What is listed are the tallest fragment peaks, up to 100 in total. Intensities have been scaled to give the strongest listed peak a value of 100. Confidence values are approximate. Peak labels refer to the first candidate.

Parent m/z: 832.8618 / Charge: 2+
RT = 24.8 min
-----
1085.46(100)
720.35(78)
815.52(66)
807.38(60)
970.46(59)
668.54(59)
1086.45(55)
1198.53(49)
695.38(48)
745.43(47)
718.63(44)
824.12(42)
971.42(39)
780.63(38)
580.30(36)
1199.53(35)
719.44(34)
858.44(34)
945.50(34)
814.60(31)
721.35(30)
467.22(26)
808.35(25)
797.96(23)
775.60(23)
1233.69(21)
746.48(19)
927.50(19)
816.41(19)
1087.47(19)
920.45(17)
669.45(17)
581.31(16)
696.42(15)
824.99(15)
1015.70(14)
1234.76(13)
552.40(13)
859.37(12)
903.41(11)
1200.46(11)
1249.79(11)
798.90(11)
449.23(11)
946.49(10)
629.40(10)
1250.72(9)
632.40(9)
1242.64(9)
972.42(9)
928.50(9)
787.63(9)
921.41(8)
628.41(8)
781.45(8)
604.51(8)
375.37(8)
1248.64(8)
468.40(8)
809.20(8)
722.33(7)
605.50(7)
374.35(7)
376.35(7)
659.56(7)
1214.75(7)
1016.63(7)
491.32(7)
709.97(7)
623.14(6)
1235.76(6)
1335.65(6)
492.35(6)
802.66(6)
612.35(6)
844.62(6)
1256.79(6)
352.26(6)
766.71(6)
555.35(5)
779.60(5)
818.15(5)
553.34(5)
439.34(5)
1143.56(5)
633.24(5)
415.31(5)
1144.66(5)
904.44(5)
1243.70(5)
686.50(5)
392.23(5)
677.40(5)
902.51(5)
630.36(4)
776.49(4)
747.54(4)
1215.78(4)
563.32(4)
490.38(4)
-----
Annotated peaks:
mz,ion
392.23,y(3) +C[Carbamidomethyl]GR
623.14,y(5) +C[Carbamidomethyl]A
720.35,y(6) +P
807.38,y(7) +S
970.46,y(8) +Y
1085.46,y(9) +D
1198.53,y(10) +L
1335.65,y(11) +H
668.54,y(11)++
775.60,y(13)++ +IT
467.22,b(4)
580.30,b(5) +L
695.38,b(6) +D
858.44,b(7) +Y
945.50,b(8) +S
449.23,b(4)-H2O
677.40,b(6)-H2O
927.50,b(8)-H2O
439.34,a(4)
552.40,a(5)
824.12,prec-H2O++
468.40,b(4) 13C
581.31,b(5) 13C
696.42,b(6) 13C
721.35,y(6) 13C
808.35,y(7) 13C
859.37,b(7) 13C
928.50,b(8)-H2O 13C
946.49,b(8) 13C
971.42,y(8) 13C
1086.45,y(9) 13C
1199.53,y(10) 13C
Assignment: DITHLDYSPC[Carbamidomethyl]AC[Carbamidomethyl]GR 0.99
Chemical formula: C68H105N21O24S2 | Error: +0.5 ppm | Matched intensity: 55% | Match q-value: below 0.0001 | Measured neutral mass: 1663.709 Da | Residues the ladder does not order: I2-T3, C10-A11, C12-R14

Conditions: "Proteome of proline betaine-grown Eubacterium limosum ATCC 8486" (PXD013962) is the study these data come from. Sampled organism(s): Eubacterium limosum. Experimental condition: strain: ATCC 8486; material: cells; medium: defined medium with 50 mM proline betaine; treatment: growth substrate proline betaine. Protease used: trypsin. Mass spectrometer: Orbitrap Fusion. MS2 resolution: low (0.5 m/z tolerance).